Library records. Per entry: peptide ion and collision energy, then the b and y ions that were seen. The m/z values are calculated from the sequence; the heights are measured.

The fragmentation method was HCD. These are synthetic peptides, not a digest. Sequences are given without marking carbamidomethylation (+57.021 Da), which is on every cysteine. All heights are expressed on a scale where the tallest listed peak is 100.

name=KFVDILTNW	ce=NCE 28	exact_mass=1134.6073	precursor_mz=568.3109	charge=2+
No.                Mass               RelativeIntensity  assignment
1                  205.097            98                 y(1)
2                  276.171            8                  b(2)
3                  319.140            82                 y(2)
4                  358.721            4                  b(6)++
5                  375.239            24                 b(3)
6                  409.245            8                  b(7)++
7                  420.188            27                 y(3)
8                  466.266            2                  b(8)++
9                  490.266            29                 b(4)
10                 533.272            25                 y(4)
11                 603.350            100                b(5)
12                 646.356            2                  y(5)
13                 716.434            98                 b(6)
14                 817.482            65                 b(7)
15                 931.525            86                 b(8)
END

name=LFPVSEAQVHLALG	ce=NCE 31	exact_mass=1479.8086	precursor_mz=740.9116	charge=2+
No.                Mass               RelativeIntensity  assignment
1                  189.123            11                 y(2)
2                  260.160            4                  y(3)
3                  261.160            30                 b(2)
4                  358.213            6                  b(3)
5                  457.281            3                  b(4)
6                  510.303            23                 y(5)
7                  609.372            8                  y(6)
8                  610.835            100                y(12)++
9                  611.335            53                 b(11)++
10                 684.370            8                  y(13)++
11                 737.430            6                  y(7)
12                 808.468            14                 y(8)
13                 937.510            8                  y(9)
14                 1024.542           72                 y(10)
15                 1123.611           12                 y(11)
16                 1220.663           37                 y(12)
17                 1221.663           23                 b(11)
END

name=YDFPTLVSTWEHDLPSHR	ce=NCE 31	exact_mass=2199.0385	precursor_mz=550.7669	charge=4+
No.                Mass               RelativeIntensity  assignment
1                  175.119            17                 y(1)
2                  248.635            5                  y(4)++
3                  279.098            25                 b(2)
4                  399.210            6                  y(3)
5                  426.166            13                 b(3)
6                  431.220            24                 y(7)++
7                  455.550            2                  y(11)+++
8                  495.741            10                 y(8)++
9                  496.263            50                 y(4)
10                 523.219            4                  b(4)
11                 526.267            5                  y(13)+++
12                 588.781            25                 y(9)++
13                 592.301            11                 y(15)+++
14                 609.347            28                 y(5)
15                 624.266            11                 b(5)
16                 639.305            26                 y(10)++
17                 682.821            100                y(11)++
18                 724.374            25                 y(6)
19                 732.355            41                 y(12)++
20                 737.350            16                 b(6)
21                 788.897            14                 y(13)++
22                 836.419            1                  b(7)
23                 839.421            8                  y(14)++
24                 861.433            22                 y(7)
25                 887.947            3                  y(15)++
26                 990.475            10                 y(8)
27                 1176.554           3                  y(9)
28                 1364.634           1                  y(11)
END

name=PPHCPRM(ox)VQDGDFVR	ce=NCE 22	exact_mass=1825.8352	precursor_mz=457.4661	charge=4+
No.                Mass               RelativeIntensity  assignment
1                  166.589            1                  b(3)++
2                  175.119            15                 y(1)
3                  211.132            26                 y(3)++
4                  246.605            4                  b(4)++
5                  268.645            7                  y(4)++
6                  274.187            55                 y(2)
7                  297.156            1                  y(5)++
8                  298.135            1                  b(7)+++
9                  331.158            5                  b(8)+++
10                 332.172            2                  b(3)
11                 354.669            2                  y(6)++
12                 373.182            1                  b(6)++
13                 373.844            45                 b(9)+++
14                 412.187            69                 b(10)+++
15                 421.256            100                y(3)
16                 431.194            24                 b(11)+++
17                 446.699            5                  b(7)++
18                 469.536            25                 b(12)+++
19                 496.234            51                 b(8)++
20                 536.283            54                 y(4)
21                 560.263            37                 b(9)++
22                 577.268            5                  y(14)+++
23                 593.304            43                 y(5)
24                 617.776            25                 b(10)++
25                 646.287            23                 b(11)++
26                 668.327            4                  y(11)++
27                 703.801            44                 b(12)++
28                 708.331            58                 y(6)
29                 777.335            4                  b(13)++
END